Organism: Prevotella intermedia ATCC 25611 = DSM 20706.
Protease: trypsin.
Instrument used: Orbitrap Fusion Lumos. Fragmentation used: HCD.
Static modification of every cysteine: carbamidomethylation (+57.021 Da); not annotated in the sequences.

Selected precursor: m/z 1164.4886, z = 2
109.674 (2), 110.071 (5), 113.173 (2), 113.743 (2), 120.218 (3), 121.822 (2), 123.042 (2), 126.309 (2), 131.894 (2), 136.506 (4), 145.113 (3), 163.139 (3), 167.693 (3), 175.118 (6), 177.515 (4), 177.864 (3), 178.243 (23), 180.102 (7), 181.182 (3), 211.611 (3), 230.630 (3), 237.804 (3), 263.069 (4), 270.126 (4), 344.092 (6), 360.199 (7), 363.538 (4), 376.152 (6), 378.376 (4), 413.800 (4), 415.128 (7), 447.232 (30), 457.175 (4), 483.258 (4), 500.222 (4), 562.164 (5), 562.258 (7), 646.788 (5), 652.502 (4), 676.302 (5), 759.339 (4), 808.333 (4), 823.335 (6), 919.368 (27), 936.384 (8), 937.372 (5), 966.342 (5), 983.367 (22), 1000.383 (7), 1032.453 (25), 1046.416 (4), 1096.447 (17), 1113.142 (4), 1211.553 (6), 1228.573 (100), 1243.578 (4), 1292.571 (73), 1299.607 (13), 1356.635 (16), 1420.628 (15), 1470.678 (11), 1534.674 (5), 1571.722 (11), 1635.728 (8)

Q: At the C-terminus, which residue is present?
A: Arginine, R.

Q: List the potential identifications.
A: IMDMAMTNGAPVICM(ox)NDSGGAR - fairly high

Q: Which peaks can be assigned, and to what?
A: 175.12 [y1]; 360.20 [y4]; 447.23 [y5]; 562.26 [y6]; 646.79 [y12(2+)]; 676.30 [y7]; 759.34 [y8-CH4SO]; 823.34 [y8]; 919.37 [y9-CH4SO]; 966.34 [y9-NH3]; 983.37 [y9]; 1032.45 [y10-CH4SO]; 1096.45 [y10]; 1228.57 [y12-CH4SO]; 1292.57 [y12]; 1299.61 [y13-CH4SO]; 1356.64 [y14-CH4SO]; 1420.63 [y14]; 1470.68 [y15-CH4SO]; 1534.67 [y15]; 1571.72 [y16-CH4SO]; 1635.73 [y16]